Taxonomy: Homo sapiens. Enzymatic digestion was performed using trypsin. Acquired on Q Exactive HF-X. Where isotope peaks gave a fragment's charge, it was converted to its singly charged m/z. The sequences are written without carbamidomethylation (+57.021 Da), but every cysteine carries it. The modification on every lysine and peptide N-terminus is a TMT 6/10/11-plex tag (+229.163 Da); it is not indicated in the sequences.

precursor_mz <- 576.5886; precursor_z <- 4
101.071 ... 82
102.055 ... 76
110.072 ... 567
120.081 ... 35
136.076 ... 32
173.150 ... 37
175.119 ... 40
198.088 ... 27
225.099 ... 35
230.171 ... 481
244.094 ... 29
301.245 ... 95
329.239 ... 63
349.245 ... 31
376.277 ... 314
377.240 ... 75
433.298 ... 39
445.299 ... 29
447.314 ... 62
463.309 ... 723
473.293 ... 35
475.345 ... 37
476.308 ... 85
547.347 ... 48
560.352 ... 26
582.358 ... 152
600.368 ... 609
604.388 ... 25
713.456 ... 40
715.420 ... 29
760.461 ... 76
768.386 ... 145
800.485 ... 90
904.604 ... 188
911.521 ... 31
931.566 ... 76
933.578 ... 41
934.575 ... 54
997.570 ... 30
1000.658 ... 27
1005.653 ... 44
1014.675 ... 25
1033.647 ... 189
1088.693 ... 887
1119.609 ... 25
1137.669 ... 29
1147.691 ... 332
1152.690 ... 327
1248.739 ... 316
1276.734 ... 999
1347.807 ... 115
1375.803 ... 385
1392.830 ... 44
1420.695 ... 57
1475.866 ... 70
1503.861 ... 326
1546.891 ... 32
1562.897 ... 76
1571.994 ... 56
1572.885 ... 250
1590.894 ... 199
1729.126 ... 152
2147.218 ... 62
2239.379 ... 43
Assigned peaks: 376.277 = y1+ +K; 463.309 = y2+ +S; 600.368 = y3+ +H; 713.456 = y4+ +L; 800.485 = y5+ +S; 377.240 = b1+ +F; 476.308 = b2+ +V; 547.347 = b3+ +A; 904.604 = b4+ +K; 1033.647 = b5+ +E; 1147.691 = b6+ +N; 1276.734 = b7+ +E; 1375.803 = b8+ +V; 1503.861 = b9+ +Q; 1590.894 = b10+ +S; 445.299 = y2-H2O+; 582.358 = y3-H2O+; 911.521 = y6-NH3+; 1572.885 = b10-H2O+; 349.245 = a1+; 1005.653 = a5+; 1248.739 = a7+; 1347.807 = a8+; 1475.866 = a9+; 1562.897 = a10+; 225.099 = int. HS; 244.094 = int. EN; 101.071 = imm(Q); 102.055 = imm(E); 110.072 = imm(H); 120.081 = imm(F); 230.171 = tag ion
ID: FVAKENEVQSLHSK, firm
Modified residues: only the fixed ones | Formula: C95[13C]12H174N23[15N]3O29 | Mass error: -0.0 ppm | Cleavages seen: 13 of 13 | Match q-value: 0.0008 | From protein: Kinectin (KTN1, Q86UP2) | Residues: 522-535 | Species: Homo sapiens | Observed mass: 2302.325 Da | Residues whose order the peaks leave open: none